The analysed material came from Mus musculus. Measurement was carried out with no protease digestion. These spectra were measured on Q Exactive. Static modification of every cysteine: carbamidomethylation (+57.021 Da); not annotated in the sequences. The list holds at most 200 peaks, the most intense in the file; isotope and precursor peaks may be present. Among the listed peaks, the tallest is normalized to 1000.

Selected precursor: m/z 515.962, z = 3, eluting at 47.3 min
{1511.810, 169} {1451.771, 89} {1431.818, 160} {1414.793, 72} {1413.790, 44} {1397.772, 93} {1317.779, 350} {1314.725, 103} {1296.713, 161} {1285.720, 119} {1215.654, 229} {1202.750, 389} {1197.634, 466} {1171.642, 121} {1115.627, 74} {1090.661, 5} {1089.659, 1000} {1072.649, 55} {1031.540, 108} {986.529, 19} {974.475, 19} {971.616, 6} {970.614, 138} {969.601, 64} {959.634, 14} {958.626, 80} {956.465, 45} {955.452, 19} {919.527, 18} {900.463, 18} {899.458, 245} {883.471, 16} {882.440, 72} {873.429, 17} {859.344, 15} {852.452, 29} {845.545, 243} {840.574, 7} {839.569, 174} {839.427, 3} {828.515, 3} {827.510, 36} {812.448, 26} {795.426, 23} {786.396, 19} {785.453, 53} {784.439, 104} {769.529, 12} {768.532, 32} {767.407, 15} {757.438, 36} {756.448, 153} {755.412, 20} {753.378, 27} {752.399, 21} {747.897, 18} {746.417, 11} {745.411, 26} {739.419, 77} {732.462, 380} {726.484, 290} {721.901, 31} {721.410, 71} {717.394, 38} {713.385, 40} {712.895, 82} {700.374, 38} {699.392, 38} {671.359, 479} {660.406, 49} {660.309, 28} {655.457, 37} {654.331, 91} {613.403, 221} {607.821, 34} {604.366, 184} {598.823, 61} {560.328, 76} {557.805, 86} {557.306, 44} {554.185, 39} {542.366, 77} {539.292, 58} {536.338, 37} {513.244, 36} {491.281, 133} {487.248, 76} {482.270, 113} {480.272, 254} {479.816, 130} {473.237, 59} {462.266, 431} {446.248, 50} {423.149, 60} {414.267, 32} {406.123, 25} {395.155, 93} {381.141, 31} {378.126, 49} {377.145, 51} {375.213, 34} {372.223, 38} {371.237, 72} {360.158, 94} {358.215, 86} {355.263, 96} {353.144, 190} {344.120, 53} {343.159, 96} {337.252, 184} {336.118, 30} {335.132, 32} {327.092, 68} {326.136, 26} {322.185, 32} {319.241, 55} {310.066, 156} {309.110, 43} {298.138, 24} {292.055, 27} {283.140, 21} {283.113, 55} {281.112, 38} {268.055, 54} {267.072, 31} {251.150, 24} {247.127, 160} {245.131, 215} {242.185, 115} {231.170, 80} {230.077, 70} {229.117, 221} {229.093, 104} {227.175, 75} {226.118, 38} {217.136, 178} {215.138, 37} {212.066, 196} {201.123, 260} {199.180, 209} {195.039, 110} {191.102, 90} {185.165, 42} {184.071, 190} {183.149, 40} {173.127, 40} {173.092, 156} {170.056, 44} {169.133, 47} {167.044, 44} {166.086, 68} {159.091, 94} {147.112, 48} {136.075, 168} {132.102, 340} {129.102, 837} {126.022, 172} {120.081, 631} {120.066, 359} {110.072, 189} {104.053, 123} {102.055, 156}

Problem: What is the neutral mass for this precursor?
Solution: It is 1544.864 Da, since (m/z − 1.00728) × 3 gives that value.

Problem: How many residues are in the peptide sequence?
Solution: Peptide length = 14 residues.

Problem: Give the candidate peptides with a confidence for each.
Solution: NNDIMLIKLKTAAT
P(correct): 99%
Other contenders: none

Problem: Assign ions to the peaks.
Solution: 1089.659 [y10], 1202.750 [y11], 732.462 [y7], 120.066 [y1], 1317.779 [y12], 845.545 [y8], 212.066 [b2-NH3], 604.366 [y6], 1431.818 [y13], 173.092 [y2-H2O], 102.055 [y1-H2O], 491.281 [y5], 479.816 [y9^2], 104.053 [Imm-M], 229.093 [b2], 343.159 [int NDI], 360.158 [int DIM], 191.102 [y2], 358.215 [int IML], 958.626 [y9], 1414.793 [y13-NH3], 327.092 [b3-NH3], 1072.649 [y10-NH3], 344.120 [b3], 372.223 [int KTAA], 536.338 [y10-H2O^2], 414.267 [y8-H2O^2], 959.634 [y9+i], 1090.661 [y10+i]